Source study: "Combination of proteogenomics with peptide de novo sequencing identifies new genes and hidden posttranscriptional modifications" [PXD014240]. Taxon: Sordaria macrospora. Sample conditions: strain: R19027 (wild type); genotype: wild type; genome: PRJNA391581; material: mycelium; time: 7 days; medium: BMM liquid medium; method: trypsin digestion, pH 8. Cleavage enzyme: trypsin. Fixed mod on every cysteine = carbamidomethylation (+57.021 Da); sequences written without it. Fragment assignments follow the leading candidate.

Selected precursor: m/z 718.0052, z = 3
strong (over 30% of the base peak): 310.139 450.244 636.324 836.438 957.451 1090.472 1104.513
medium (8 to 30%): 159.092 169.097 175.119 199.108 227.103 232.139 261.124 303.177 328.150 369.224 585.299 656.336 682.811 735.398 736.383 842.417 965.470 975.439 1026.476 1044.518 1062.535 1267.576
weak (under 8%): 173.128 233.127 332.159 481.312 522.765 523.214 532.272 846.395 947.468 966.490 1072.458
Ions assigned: 636.32 [y5], 1090.47 [b10], 836.44 [y7], 450.24 [y4], 310.14 [internal PET-H2O], 1026.48 [b10-CH4SO], 735.40 [y6], 227.10 [internal PE], 1062.54 [y9], 303.18 [y3], 585.30 [b6-NH3], 169.10 [b2-NH3], 261.12 [internal LM(+15.99)], 159.09 [Imm-W], 975.44 [b9], 175.12 [y1], 965.47 [y8], 232.14 [y2], 1044.52 [y9-H2O], 328.15 [internal PET], 199.11 [internal PE-CO], 1072.46 [b10-H2O], 947.47 [y8-H2O], 846.40 [b8], 522.77 [y9-H2O++], 481.31 [b5-CH4SO]
Proposed peptide: KGVLM(+15.99)GDEEDPETVWFAGR
ID confidence: 0.99
PTMs: oxidation on M5; Taxon: Sordaria macrospora; Measured neutral mass: 2150.994 Da; Order not shown by the fragments: K1-E8